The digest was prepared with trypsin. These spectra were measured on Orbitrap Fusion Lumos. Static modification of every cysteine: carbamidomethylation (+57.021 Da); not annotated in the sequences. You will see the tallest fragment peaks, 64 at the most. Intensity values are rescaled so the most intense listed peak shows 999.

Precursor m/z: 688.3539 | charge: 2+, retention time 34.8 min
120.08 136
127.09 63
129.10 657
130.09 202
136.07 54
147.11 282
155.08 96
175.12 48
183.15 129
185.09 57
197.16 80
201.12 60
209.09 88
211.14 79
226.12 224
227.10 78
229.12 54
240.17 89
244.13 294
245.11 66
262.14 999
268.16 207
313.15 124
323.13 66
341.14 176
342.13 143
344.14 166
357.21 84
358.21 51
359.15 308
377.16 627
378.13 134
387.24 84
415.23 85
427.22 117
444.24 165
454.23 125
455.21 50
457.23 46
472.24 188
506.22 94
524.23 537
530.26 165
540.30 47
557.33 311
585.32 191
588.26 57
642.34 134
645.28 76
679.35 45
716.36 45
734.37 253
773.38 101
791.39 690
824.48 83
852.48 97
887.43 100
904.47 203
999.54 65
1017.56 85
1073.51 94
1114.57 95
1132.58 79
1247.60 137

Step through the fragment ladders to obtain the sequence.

The precursor, m/z 688.3539 with charge state 2+, has neutral mass 1374.693 Da.

y ions, from the C-terminus, starting at water plus a proton (19.018):
y1 147.11: +128.09 = K
y2 262.14: +115.03 = D
y3 377.16: +115.02 = a mass that would fit D
y4 524.23: +147.07 = F
y6 734.37: +210.14 = a gap that could be L/I + P
y7 791.39: +57.02 = G
y8 904.47: +113.08 = L/I
y9 1017.56: +113.09 = L/I
y10 1132.58: +115.02 = D
y11 1247.60: +115.02 = D
Remainder from the last y ion to MH+: 128.10 = K

The b ladder begins at 1.007 (a proton) and is read from the N-terminus:
b2 244.13: +243.12 = a gap that could be D + K, or R + S
b3 359.15: +115.02 = D
b4 472.24: +113.09 = L/I
b5 585.32: +113.08 = L/I
b6 642.34: +57.02 = G
b8 852.48: +210.14 = a gap that could be L/I + P
b9 999.54: +147.06 = F
b10 1114.57: +115.03 = a mass that would fit D
MH+ minus water minus the last b ion: 243.12 = a gap that could be D + K, or G + W, or R + S

Partial sequence: KDDLLG[210.14 Da]F[115.03 Da]DK. L = Leu or Ile.

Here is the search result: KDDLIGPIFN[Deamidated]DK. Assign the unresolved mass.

PI weighs 210.137, for the gap of 210.14.
N[Deamidated] weighs 115.027, for the gap of 115.03.
Calculated mass 1374.703 Da; observed 1374.693 Da.

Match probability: 99%
Annotation:
  147.11 y1+
  262.14 y2+
  377.16 y3+
  524.23 y4+
  734.37 y6+
  791.39 y7+
  904.47 y8+
  1017.56 y9+
  1132.58 y10+
  1247.60 y11+
  244.13 b2+
  359.15 b3+
  472.24 b4+
  585.32 b5+
  642.34 b6+
  852.48 b8+
  999.54 b9+
  1114.57 b10+
  129.10 y1-H2O+
  130.09 y1-NH3+
  245.11 y2-NH3+
  506.22 y4-H2O+
  716.36 y6-H2O+
  773.38 y7-H2O+
  226.12 b2-H2O+
  227.10 b2-NH3+
  341.14 b3-H2O+
  342.13 b3-NH3+
  454.23 b4-H2O+
  455.21 b4-NH3+
  444.24 a4+
  557.33 a5+
  824.48 a8+
  679.35 precursor-H2O++
  127.09 int GP-CO
  155.08 int GP
  183.15 int PI-CO
  201.12 int DL-CO
  211.14 int PI
  229.12 int DL
  268.16 int IGP
  344.14 int DDL
  358.21 int PIF
  378.13 int FN[Deamidated]D
  415.23 int GPIF
  457.23 int DDLI
  588.26 int PIFN[Deamidated]D
  120.08 immonium F